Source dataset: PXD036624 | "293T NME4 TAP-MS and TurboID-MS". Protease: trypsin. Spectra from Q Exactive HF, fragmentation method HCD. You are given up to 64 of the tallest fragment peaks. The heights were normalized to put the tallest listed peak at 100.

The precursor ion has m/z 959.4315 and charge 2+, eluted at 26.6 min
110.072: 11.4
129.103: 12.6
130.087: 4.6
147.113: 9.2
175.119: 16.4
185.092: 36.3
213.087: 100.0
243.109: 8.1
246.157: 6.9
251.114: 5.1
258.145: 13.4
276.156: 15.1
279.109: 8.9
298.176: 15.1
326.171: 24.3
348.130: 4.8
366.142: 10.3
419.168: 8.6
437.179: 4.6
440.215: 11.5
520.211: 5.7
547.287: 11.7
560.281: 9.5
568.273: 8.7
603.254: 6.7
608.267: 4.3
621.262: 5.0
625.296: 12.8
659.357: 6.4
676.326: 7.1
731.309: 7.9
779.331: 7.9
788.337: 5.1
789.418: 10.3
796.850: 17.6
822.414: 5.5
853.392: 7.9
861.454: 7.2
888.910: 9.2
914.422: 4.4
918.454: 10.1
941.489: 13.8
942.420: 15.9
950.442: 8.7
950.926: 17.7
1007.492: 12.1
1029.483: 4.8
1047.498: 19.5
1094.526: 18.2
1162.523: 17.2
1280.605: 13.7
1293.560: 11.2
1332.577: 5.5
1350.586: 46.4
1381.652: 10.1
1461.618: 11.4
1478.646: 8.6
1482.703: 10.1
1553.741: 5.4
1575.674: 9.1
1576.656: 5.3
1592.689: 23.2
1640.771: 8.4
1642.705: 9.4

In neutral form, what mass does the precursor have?
The calculation (m/z − 1.00728) × 2 returns 1916.848 Da.

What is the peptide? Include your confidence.
(+26.02)-DAINQGMDEELERDEK
Conf.: probable

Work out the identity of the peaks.
mz,ion
213.087,b2
1350.586,y11
185.092,a2
326.171,b3
1592.689,y13
1047.498,y8
950.926,p-17^2
796.850,y13^2
1162.523,y9
276.156,y2
298.176,a3
258.145,y2-18
625.296,b6
129.103,y1-18
547.287,y4
440.215,b4
1461.618,y12-17
1293.560,y10
789.418,y6
918.454,y7
1642.705,b14
888.910,y15^2
147.113,y1
1575.674,y13-17
568.273,b5
1478.646,y12
243.109,int NQ
731.309,y12-17^2
853.392,y14^2
676.326,y5
1332.577,y11-18
788.337,y13-17^2
1029.483,y8-18
130.087,y1-17
608.267,b6-17

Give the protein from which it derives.
Pyruvate dehydrogenase E1 component subunit beta, mitochondrial (PDHB, P11177), residues 37 to 52.

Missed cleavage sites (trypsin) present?
1 altogether: after R13.

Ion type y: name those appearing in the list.
y1, y2, y4, y5, y6, y7, y8, y9, y10, y11, y12, y13, y14 and y15.